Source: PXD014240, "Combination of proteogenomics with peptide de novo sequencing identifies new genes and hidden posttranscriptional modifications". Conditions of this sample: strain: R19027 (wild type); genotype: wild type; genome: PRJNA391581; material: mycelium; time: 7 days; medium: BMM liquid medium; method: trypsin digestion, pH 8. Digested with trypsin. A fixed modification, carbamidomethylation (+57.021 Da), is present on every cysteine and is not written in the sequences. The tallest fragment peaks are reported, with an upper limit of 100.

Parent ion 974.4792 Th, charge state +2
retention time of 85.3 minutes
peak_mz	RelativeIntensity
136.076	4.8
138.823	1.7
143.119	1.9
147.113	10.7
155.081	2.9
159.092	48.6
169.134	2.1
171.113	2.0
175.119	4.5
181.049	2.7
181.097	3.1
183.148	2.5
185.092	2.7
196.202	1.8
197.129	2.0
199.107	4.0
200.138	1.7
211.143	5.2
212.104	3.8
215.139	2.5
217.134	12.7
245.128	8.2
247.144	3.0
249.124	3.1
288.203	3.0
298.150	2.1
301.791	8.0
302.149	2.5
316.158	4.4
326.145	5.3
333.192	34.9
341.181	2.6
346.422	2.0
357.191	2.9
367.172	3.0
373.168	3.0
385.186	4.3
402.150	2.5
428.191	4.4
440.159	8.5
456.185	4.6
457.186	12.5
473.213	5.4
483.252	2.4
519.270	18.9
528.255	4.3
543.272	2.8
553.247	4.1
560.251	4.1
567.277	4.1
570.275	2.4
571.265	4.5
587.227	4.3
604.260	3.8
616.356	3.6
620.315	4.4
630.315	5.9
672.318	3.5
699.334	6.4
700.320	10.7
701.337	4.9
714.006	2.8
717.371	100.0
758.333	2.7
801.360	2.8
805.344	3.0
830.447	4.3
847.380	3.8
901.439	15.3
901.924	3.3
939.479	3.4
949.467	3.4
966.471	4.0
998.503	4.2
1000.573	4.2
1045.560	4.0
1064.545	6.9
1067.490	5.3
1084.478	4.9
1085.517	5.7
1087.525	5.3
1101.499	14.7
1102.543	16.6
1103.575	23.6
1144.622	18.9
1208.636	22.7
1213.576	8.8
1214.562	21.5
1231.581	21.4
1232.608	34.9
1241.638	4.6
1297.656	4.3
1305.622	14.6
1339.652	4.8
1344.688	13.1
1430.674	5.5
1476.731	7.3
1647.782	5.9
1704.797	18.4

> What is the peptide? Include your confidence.
FPGGNMLEGNTLPTWWK
P(correct): 99%

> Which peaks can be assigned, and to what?
147.113 (y1); 155.081 (int. PG); 159.092 (W immonium); 171.113 (int. PT-CO); 181.097 (int. PT-H2O); 183.148 (int. LP-CO); 197.129 (int. TL-H2O); 199.107 (int. PT); 211.143 (int. LP); 212.104 (int. PGG); 215.139 (int. TL); 217.134 (a2); 245.128 (b2); 302.149 (b3); 326.145 (int. PGGN); 333.192 (y2); 373.168 (int. WW); 385.186 (int. PTW); 456.185 (b5-NH3); 457.186 (int. PGGNM); 473.213 (b5); 519.270 (y3); 543.272 (y9-NH3++); 571.265 (int. PTWW); 587.227 (b6-NH3); 604.260 (b6); 620.315 (y4); 699.334 (b7-H2O); 700.320 (b7-NH3); 717.371 (y5); 830.447 (y6); 1045.560 (y8); 1213.576 (b12-H2O); 1214.562 (b12-NH3); 1231.581 (b12); 1344.688 (y11)

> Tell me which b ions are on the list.
b2, b3, b5, b6 and b12.